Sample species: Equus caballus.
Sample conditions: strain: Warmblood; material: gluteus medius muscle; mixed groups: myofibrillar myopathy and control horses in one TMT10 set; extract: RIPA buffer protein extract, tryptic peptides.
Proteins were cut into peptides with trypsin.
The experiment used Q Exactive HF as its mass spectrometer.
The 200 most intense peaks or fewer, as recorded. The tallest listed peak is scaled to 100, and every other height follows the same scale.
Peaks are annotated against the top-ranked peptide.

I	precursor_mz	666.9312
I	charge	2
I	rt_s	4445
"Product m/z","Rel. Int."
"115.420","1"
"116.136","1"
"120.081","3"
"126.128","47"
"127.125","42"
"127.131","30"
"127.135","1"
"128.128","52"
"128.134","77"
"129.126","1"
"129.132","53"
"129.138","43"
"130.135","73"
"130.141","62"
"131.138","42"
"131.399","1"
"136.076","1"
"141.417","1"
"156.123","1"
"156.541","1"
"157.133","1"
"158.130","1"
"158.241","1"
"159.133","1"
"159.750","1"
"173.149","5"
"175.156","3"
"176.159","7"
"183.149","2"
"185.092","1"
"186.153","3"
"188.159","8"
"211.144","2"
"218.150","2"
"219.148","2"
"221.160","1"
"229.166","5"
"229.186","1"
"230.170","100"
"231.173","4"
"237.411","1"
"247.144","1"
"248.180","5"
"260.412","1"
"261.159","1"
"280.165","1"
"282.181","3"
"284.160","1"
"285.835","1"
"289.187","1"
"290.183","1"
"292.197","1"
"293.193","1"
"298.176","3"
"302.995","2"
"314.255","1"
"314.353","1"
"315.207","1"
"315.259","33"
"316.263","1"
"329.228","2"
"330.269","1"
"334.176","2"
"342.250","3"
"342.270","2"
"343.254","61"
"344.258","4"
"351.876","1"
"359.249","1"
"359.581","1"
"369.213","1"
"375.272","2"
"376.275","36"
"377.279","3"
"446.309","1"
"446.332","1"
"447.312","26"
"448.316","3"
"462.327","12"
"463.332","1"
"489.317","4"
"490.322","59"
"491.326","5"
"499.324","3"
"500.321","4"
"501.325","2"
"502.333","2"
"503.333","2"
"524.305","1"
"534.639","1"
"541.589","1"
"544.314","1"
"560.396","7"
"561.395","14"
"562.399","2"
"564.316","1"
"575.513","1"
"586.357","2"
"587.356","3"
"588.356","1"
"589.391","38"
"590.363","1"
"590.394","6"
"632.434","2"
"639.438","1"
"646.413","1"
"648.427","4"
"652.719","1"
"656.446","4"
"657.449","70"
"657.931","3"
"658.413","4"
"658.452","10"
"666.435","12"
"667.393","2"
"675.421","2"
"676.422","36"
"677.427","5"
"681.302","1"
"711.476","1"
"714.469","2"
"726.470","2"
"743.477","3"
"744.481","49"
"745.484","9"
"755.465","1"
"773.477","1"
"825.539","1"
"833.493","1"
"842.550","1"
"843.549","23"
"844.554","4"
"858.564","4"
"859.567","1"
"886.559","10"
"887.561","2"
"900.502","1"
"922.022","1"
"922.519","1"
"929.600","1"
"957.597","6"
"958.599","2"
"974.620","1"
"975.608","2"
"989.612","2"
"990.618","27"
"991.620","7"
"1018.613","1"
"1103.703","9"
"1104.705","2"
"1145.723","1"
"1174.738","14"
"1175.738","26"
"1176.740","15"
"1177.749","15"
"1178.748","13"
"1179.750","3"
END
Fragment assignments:
376.275: y1
447.312: y2
560.396: y3
657.449: y4
329.228: y4++
744.481: y5
843.549: y6
990.618: y7
343.254: b1
490.322: b2
589.391: b3
676.422: b4
773.477: b5
886.559: b6
957.597: b7
359.249: y1-NH3
639.438: y4-H2O
726.470: y5-H2O
825.539: y6-H2O
755.465: b5-H2O
315.259: a1
462.327: a2
561.395: a3
648.427: a4
745.484: a5
858.564: a6
929.600: a7
657.931: prec-H2O++
183.149: PL-CO internal
185.092: SP internal
211.144: PL internal
219.148: FV-CO internal
247.144: FV internal
280.165: SPL-H2O internal
282.181: PLA internal
284.160: VSP internal
298.176: SPL internal
334.176: FVS internal
369.213: SPLA internal
120.081: immonium F
230.170: whole tag
126.128: tag reporter
127.125: tag reporter
127.131: tag reporter
127.135: tag reporter
128.128: tag reporter
128.134: tag reporter
129.126: tag reporter
129.132: tag reporter
129.138: tag reporter
130.135: tag reporter
130.141: tag reporter
131.138: tag reporter
231.173: whole tag M+1
316.263: a1 M+1
344.258: b1 M+1
377.279: y1 M+1
448.316: y2 M+1
463.332: a2 M+1
491.326: b2 M+1
562.399: a3 M+1
590.394: b3 M+1
658.452: y4 M+1
677.427: b4 M+1
844.554: y6 M+1
859.567: a6 M+1
887.561: b6 M+1
958.599: b7 M+1
991.620: y7 M+1
Ranking:
1. [TMT6plex]-LFVSPLAK[TMT6plex] [confident]
Modifications: a TMT 6/10/11-plex tag on the N-terminus and a TMT 6/10/11-plex tag on K8
Share of listed intensity explained: 84%
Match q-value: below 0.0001
Stretches of unproven order: none